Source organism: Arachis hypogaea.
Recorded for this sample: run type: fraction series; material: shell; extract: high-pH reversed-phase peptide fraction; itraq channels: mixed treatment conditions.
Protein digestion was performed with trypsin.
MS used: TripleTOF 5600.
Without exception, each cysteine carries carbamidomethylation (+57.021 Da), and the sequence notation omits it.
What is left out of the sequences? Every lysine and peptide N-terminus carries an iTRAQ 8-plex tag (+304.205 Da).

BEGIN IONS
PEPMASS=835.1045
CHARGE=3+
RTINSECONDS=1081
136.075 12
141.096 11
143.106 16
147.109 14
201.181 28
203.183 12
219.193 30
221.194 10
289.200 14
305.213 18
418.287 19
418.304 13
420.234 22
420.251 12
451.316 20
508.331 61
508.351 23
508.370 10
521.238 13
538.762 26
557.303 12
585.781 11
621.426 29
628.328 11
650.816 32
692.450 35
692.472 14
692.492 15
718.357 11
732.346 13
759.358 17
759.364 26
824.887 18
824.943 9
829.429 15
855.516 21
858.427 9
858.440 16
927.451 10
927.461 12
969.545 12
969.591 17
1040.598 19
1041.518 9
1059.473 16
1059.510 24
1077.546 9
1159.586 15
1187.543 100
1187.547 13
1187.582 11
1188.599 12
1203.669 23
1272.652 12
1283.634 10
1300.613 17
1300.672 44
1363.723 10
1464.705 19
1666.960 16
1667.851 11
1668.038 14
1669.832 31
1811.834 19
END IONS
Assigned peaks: Imm-Y = 136.08, intact tag = 305.21, b1 = 420.23, y1 = 451.32, y2 = 508.33, b7-H2O 2+ = 521.24, b2 = 557.30, b8-NH3 2+ = 585.78, y3 = 621.43, b9 2+ = 650.82, y4 = 692.47, b10 2+ = 732.35, b4 = 759.36, b11-NH3 2+ = 759.36, b12 2+ = 824.89, precursor-NH3 3+ = 829.43, y5 = 855.52, b5 = 858.43, b6-H2O = 927.45, y6 = 969.55, y7 = 1040.60, b7 = 1059.51, b8 = 1187.55, y8 = 1203.67, b9-NH3 = 1283.63, b9 = 1300.61, b13 = 1811.83
ID: DHSDVSNQLYANYAIGK [99%]
Modified residues: only the fixed ones; Formula: C96[13C]14H171N29[15N]2O35; Share of listed intensity explained: 42%; Bond coverage: 14 of 16; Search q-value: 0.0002; Precursor neutral mass: 2502.292 Da